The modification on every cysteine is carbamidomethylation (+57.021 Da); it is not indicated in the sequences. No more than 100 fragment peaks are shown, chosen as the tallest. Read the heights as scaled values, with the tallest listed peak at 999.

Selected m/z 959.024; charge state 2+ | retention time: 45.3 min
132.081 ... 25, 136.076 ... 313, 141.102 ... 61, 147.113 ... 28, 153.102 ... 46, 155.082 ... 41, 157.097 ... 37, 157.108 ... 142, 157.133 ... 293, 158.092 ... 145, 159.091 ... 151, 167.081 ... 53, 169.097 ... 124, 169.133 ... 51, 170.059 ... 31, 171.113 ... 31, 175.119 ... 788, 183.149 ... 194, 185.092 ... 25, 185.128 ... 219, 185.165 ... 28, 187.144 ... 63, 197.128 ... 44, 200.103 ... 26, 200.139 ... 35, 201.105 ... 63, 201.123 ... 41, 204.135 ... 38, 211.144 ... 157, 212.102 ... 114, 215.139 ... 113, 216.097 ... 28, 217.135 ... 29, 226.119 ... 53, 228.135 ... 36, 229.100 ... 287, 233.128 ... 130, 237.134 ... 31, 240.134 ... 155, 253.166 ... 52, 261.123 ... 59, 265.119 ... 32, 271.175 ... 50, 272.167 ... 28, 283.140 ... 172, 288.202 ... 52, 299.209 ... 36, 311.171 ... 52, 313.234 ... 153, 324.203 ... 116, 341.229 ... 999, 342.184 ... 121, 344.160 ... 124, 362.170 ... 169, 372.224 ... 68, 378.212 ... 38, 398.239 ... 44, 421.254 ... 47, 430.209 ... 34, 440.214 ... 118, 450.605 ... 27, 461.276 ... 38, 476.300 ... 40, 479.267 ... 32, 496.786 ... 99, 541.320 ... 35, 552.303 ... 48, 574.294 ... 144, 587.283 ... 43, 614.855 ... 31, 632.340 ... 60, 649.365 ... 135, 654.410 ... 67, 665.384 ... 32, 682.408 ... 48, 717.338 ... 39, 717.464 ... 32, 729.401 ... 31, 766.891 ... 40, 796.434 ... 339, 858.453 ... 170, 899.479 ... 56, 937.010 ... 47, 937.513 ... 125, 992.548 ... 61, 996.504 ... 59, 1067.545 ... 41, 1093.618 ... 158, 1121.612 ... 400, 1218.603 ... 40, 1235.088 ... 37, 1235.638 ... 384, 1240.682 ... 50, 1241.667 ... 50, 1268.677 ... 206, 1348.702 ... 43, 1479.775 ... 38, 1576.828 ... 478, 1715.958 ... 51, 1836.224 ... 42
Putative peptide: AIRPMLPAAAEFPYTLR
ID confidence: confident
Share of listed intensity explained: 79% | Backbone bonds with an ion: 13 of 16 | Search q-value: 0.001 | Measured neutral mass: 1916.033 Da
Matched peaks:
175.119: y1
288.202: y2
552.303: y4
649.365: y5
796.434: y6
996.504: y8
1067.545: y9
1235.638: y11
1348.702: y12
1479.775: y13
1576.828: y14
185.128: b2
341.229: b3
682.408: b6
461.276: b9(2+)
496.786: b10(2+)
1121.612: b11
1268.677: b12
157.108: y1-18
158.092: y1-17
271.175: y2-17
372.224: y3-17
632.340: y5-17
1218.603: y11-17
858.453: y15-17(2+)
324.203: b3-17
421.254: b4-17
665.384: b6-17
157.133: a2
313.234: a3
654.410: a6
1093.618: a11
1240.682: a12
141.102: internal PA-28
169.097: internal PA
183.149: internal LP-28
187.144: internal TL-28
197.128: internal TL-18
201.105: internal PM-28
211.144: internal LP
215.139: internal TL
229.100: internal PM
233.128: internal PY-28
240.134: internal PAA
261.123: internal PY
265.119: internal YT
311.171: internal PAAA
342.184: internal PML
344.160: internal PYT-18
362.170: internal PYT
440.214: internal PAAAE
587.283: internal PAAAEF
136.076: Y immonium

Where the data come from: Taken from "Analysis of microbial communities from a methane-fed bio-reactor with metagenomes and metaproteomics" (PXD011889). Sample conditions: organism: bioreactor microbial community (Methylocystis, Pseudoxanthomonas, Meiothermus); treatment: methane with selenate as electron acceptor. For digestion, trypsin was used. The spectra come from Q Exactive Plus, and fragmentation was by HCD.